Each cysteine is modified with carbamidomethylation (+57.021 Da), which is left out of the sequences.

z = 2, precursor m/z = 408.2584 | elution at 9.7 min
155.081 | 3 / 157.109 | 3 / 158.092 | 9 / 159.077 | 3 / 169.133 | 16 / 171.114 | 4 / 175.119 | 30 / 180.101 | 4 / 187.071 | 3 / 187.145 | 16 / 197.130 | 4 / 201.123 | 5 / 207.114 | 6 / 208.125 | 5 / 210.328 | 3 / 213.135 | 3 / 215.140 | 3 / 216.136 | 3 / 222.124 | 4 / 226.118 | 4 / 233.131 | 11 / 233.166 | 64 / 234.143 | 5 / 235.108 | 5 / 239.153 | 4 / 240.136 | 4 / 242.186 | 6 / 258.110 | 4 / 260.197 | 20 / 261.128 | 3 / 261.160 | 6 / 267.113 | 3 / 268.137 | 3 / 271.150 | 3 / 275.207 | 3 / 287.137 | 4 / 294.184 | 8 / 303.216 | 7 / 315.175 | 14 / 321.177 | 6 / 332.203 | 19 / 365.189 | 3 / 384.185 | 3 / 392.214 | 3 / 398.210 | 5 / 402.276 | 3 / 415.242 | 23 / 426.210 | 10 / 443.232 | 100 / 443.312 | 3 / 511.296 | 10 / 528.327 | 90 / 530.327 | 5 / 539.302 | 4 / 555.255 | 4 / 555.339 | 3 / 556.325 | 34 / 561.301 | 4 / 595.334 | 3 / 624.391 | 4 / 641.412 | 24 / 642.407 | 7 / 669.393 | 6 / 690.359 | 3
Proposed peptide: RTGQILK
Conf.: 0.60
Labelled peaks: 260.20 [y2]; 315.18 [b3]; 443.23 [b4]; 222.12 [b4(2+)]; 556.33 [b5]; 669.39 [b6]; 242.19 [y2-H2O]; 426.21 [b4-NH3]; 539.30 [b5-NH3]; 415.24 [a4]; 528.33 [a5]; 641.41 [a6]

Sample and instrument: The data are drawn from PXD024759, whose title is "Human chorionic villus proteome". Organism(s): Homo sapiens. Recorded for this sample: material: chorionic villus. Proteolysis: trypsin. Analysis was carried out on Q Exactive.